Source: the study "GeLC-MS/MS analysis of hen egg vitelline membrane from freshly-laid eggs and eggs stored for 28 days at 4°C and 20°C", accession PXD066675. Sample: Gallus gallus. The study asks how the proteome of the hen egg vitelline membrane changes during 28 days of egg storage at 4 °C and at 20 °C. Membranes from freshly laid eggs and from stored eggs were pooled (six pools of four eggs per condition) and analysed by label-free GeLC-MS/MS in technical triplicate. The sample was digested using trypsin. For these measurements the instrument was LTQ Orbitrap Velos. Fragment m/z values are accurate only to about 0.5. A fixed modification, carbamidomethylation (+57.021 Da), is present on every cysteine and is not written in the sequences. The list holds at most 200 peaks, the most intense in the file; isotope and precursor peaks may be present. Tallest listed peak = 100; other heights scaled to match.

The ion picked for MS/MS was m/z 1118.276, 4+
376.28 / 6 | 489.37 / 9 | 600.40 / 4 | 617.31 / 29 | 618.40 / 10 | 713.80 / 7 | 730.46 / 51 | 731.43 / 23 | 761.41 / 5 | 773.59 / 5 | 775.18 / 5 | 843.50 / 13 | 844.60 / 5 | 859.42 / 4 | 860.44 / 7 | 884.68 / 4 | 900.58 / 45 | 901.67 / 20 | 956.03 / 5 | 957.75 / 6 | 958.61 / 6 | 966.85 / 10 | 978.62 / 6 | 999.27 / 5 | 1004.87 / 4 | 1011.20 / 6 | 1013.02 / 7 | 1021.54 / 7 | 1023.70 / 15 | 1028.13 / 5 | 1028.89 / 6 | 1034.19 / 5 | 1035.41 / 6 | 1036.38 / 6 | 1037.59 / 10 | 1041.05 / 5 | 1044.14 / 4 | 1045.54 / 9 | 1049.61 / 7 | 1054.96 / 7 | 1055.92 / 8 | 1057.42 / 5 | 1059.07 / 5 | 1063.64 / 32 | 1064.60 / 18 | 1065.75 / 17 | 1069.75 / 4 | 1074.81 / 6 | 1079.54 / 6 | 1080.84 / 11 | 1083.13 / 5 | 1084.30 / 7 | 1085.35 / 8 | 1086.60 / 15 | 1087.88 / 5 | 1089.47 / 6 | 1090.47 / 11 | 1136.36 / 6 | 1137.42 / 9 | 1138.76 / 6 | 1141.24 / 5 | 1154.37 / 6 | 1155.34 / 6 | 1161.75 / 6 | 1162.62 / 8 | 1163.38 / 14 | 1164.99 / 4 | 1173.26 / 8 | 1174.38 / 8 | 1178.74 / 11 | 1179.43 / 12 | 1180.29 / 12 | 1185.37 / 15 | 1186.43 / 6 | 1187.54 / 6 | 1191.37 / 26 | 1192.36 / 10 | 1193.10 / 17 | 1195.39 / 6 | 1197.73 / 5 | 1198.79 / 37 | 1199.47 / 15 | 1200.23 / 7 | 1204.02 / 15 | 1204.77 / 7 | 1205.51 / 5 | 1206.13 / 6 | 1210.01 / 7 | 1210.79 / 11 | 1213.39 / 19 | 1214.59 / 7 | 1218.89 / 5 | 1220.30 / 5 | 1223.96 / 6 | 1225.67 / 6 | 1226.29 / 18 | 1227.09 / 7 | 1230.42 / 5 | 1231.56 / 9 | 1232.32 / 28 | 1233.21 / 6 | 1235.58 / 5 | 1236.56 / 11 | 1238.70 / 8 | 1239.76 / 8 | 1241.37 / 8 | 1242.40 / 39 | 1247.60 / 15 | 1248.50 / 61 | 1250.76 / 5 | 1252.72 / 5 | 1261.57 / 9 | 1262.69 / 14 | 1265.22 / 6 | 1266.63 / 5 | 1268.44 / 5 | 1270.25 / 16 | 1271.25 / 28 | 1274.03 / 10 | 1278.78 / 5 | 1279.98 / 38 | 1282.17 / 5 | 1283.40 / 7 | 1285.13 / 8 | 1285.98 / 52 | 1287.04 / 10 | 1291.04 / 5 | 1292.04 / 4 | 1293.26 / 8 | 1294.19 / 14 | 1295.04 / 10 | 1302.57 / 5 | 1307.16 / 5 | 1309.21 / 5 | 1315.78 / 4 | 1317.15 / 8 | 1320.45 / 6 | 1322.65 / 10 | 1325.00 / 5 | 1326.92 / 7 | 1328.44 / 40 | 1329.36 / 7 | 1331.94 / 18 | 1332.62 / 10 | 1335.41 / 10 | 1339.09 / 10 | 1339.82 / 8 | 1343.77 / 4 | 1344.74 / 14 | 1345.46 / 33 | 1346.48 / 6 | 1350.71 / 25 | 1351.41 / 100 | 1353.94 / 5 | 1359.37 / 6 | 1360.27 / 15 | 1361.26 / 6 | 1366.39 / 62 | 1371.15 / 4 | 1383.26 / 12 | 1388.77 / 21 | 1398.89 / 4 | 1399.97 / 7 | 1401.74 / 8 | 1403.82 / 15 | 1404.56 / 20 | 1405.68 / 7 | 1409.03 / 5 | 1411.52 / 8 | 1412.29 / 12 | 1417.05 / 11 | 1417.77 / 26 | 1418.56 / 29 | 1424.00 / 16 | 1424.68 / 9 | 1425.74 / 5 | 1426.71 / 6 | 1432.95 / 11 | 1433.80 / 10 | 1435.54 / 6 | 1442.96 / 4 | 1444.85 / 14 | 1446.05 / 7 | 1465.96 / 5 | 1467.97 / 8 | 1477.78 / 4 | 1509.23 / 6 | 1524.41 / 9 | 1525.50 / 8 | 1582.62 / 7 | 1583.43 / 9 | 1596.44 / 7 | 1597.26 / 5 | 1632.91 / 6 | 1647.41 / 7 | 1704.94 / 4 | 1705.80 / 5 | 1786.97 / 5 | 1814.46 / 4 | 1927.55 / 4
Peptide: GYSLGNWVCAAKFESNFNTQATNRNTDGSTDYGILQINSR
Probability correct: 99%
Explained intensity: 22%; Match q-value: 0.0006; From protein: Lysozyme C (LYZ, P00698); Location: 40-79; Protein's organism: Gallus gallus; Neutral mass: 4469.075 Da; Order not fixed by the main ion series: G1-G5, N6-V8, K12-N16, T19-D27, G28-T30, N38-R40
Labelled peaks:
ion	m/z
y6	730.46
y8	900.58
b36^3+	1328.44
y32^3+	1198.79
y9	1063.64
y5	617.31
y6 isotope	731.43
y8 isotope	901.67
y22^2+	1213.39
y9 isotope	1064.60
y35^3+	1331.94
y23^2+	1270.25
b18^2+	1023.70
y11-17	1262.69
y7	843.50
b11	1179.43
y10	1178.74
b10-18	1090.47
y5 isotope	618.40
b9	1037.59
b27^2+	1524.41
y4	489.37
b8-17	860.44
y3	376.28
y7 isotope	844.60
b7-17	761.41
y24^2+	1343.77
b8-18	859.42
y5-17	600.40